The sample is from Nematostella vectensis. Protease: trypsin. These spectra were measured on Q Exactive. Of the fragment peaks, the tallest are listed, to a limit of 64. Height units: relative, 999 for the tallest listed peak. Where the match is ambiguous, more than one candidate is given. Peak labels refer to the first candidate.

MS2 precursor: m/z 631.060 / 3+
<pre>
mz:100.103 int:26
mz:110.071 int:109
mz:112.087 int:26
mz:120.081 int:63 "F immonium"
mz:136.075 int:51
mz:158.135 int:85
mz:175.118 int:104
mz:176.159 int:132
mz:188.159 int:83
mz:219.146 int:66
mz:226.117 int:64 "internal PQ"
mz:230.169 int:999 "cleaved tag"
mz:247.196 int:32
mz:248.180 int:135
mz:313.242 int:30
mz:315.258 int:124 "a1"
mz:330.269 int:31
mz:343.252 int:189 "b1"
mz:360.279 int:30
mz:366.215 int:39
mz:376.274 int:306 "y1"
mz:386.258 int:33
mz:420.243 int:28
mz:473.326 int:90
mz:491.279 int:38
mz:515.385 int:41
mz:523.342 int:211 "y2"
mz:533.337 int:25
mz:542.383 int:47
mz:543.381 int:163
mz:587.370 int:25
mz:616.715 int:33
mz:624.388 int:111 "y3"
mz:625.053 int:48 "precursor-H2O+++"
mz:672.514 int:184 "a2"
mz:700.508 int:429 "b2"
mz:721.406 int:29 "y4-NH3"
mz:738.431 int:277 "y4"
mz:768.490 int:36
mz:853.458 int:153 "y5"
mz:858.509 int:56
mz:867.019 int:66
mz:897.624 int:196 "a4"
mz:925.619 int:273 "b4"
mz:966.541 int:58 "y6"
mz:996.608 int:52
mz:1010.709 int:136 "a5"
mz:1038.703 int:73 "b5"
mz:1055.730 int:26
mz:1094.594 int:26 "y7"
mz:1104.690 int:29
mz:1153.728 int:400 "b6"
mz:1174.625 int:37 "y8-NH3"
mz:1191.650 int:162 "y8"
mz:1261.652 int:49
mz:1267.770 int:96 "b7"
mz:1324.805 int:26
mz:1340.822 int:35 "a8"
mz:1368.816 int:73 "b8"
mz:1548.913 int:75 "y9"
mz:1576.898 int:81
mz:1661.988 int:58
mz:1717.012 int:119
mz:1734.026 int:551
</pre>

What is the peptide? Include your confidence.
{"[TMT6plex]-LK[TMT6plex]PQIDNTFK[TMT6plex]": "99%"}